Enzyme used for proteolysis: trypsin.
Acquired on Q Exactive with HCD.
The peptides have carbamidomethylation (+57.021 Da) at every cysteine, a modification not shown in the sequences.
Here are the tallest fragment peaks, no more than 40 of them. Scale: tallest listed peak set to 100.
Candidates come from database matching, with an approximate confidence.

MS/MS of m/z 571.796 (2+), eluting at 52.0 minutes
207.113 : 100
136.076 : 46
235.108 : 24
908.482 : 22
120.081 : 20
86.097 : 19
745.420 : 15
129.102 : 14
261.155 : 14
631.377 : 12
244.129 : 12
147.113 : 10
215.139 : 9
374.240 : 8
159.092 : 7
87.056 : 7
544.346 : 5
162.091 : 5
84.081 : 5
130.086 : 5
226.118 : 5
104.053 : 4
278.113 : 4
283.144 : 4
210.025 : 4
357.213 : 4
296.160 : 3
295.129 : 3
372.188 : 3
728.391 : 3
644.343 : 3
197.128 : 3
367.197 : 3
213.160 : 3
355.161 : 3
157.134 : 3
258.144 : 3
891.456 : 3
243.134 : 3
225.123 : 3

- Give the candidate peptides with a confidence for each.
  1. SFYNSGLLNK (confidence 0.99)

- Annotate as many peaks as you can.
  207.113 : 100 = a2+
136.076 : 46 = imm. Y
235.108 : 24 = b2+
908.482 : 22 = y8+
120.081 : 20 = imm. F
86.097 : 19 = imm. L/I
745.420 : 15 = y7+
129.102 : 14 = y1-H2O+
261.155 : 14 = y2+
631.377 : 12 = y6+
244.129 : 12 = y2-NH3+
147.113 : 10 = y1+
215.139 : 9 = unassigned
374.240 : 8 = y3+
159.092 : 7 = unassigned
87.056 : 7 = imm. N
544.346 : 5 = y5+
162.091 : 5 = unassigned
84.081 : 5 = imm. K-NH3
130.086 : 5 = y1-NH3+
226.118 : 5 = unassigned
104.053 : 4 = unassigned
278.113 : 4 = YN internal
283.144 : 4 = unassigned
210.025 : 4 = unassigned
357.213 : 4 = y3-NH3+
296.160 : 3 = unassigned
295.129 : 3 = unassigned
372.188 : 3 = NSGL internal
728.391 : 3 = y7-NH3+
644.343 : 3 = unassigned
197.128 : 3 = unassigned
367.197 : 3 = unassigned
213.160 : 3 = unassigned
355.161 : 3 = unassigned
157.134 : 3 = unassigned
258.144 : 3 = SGL internal
891.456 : 3 = y8-NH3+
243.134 : 3 = unassigned
225.123 : 3 = unassigned